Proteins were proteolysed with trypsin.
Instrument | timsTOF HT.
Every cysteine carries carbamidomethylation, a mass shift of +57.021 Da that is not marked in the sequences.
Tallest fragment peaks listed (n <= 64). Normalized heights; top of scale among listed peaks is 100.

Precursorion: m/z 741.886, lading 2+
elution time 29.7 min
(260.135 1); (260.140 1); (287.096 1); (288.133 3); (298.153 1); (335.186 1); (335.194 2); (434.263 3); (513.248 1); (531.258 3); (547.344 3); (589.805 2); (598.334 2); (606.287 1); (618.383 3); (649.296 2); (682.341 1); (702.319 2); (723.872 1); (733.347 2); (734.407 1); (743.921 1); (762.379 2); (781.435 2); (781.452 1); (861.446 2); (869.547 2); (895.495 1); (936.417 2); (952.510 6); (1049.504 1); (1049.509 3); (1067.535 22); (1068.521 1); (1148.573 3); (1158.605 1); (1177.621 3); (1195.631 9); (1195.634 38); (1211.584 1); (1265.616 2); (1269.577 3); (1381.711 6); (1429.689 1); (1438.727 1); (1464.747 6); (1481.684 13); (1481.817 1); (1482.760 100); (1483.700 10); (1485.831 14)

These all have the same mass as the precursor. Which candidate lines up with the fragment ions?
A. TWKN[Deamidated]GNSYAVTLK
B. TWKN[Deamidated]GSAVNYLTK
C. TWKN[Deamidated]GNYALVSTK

Best fit: C
Matched ions (b and y): 9 for A, 7 for B and 16 for C.

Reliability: high, 99%
Fragment ions:
335.19 → y3
434.26 → y4
547.34 → y5
618.38 → y6
781.45 → y7
895.50 → y8
952.51 → y9
1067.54 → y10
1195.63 → y11
1381.71 → y12
288.13 → b2
531.26 → b4
702.32 → b6
936.42 → b8
1049.50 → b9
1148.57 → b10
1177.62 → y11-H2O
589.81 → y11-NH3++
513.25 → b4-H2O
260.14 → a2
1482.76 → p
287.10 → internal N[Deamidated]GN